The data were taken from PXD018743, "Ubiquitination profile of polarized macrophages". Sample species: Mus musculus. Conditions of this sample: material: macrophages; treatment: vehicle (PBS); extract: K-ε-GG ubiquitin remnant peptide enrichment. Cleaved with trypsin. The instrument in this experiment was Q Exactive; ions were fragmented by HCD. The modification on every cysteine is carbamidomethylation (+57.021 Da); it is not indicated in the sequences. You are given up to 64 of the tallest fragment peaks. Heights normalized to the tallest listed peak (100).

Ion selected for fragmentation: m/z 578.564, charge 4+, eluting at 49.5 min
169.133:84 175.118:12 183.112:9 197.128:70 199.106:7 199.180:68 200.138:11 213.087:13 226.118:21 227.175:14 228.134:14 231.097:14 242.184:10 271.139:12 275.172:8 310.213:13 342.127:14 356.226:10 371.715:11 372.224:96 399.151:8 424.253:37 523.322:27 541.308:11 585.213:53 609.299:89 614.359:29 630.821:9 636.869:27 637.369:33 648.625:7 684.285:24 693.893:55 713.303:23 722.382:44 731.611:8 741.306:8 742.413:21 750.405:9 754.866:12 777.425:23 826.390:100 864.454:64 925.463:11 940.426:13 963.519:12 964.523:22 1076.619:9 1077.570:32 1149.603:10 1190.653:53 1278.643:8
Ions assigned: 275.172 y2 +QK | 372.224 y3 +P | 614.359 y4 +K(+114.04) | 777.425 y5 +Y | 864.454 y6 +S | 963.519 y7 +V | 1077.570 y8 +N | 1190.653 y9 +L | 693.893 y11 2+ +PV | 242.184 b2 +LK | 826.390 b8 | 925.463 b9 +V | 722.382 b19 3+ | 310.213 int(PVL) | 342.127 int(PDE) | 399.151 int(PDEG) | 424.253 int(PVLN) | 523.322 int(PVLNV) | 585.213 int(PDEGGE)
Hits: {"LKPDEGGEVPVLNVSYK(+114.04)PQK": "99%"}
Modified residues: a diglycine remnant of ubiquitin on K17 | Molecular formula: C103H167N27O33 | Share of listed intensity explained: 49% | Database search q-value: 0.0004 | Protein match: ATP-binding cassette sub-family E member 1 (Abce1, P61222) | Protein positions: 396-415 | Precursor neutral mass: 2310.227 Da | Order not fixed by the main ion series: L1-K2, P3-E8, P10-V11